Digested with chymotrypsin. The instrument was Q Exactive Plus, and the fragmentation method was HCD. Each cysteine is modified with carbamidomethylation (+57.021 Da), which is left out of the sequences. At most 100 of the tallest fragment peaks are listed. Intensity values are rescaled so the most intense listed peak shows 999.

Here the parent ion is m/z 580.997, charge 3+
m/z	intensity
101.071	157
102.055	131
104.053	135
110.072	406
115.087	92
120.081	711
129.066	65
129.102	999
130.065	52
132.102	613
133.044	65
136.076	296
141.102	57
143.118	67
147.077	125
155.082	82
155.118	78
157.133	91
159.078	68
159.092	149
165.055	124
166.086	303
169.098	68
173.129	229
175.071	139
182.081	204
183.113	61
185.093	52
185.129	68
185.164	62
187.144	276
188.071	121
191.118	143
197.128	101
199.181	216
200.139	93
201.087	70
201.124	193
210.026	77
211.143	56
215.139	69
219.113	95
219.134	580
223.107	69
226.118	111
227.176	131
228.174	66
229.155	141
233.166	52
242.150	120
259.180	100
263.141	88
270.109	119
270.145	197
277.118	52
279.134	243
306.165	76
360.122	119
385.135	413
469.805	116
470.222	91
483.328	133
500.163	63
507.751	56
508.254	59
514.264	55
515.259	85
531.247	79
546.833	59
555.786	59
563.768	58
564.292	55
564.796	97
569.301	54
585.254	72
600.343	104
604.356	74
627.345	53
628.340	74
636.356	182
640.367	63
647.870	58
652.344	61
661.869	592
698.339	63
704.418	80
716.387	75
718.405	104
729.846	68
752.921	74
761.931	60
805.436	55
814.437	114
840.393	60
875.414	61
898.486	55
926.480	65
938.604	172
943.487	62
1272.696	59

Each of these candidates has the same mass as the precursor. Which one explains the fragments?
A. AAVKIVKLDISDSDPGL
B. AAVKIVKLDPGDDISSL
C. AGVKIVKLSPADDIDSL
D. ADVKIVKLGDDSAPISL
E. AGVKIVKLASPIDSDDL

AAVKIVKLDPGDDISSL, listed as B.

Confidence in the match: high
Ion assignments: 115.087: a2, 132.102: y1, 201.124: y2-H2O, 219.134: y2, 233.166: b5-H2O++, 242.150: b3, 270.109: internal DPG, 306.165: y3, 385.135: internal DPGD, 469.805: b9++, 483.328: b5, 585.254: internal PGDDIS, 604.356: b12++, 661.869: b13++, 718.405: b14++, 752.921: b15-H2O++, 761.931: b15++, 805.436: b16++, 938.604: b9